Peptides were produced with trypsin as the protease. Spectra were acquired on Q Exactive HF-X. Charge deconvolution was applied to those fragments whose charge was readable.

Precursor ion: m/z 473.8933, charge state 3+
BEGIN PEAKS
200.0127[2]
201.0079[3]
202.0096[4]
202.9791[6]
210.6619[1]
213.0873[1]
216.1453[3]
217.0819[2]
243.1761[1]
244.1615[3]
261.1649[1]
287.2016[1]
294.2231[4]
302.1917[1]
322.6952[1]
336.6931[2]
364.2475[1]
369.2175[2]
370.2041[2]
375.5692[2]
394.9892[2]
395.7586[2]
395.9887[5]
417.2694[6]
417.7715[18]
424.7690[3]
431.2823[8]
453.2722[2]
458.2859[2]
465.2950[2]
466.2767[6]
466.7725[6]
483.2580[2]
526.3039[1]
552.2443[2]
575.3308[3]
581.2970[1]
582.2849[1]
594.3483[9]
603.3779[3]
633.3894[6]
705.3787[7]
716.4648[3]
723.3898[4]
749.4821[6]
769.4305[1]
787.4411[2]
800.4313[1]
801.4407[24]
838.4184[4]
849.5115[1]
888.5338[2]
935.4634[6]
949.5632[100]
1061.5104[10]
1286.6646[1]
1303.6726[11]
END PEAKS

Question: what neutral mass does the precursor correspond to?
1418.658 Da, obtained as 3 × (m/z − 1.00728).

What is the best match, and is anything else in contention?
QK(+4.03)GS(+79.97)PDEYHLR(+6.02)
How sure: very strong, 99%

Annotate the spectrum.
y3 2+ = 216.1453, b2-H2O = 243.1761, b2-NH3 = 244.1615, y2 = 294.2231, y3 = 431.2823, y4 = 594.3483, y5-H2O = 705.3787, y5 = 723.3898, y6 = 838.4184, y7 = 935.4634, y9-H3PO4 = 1061.5104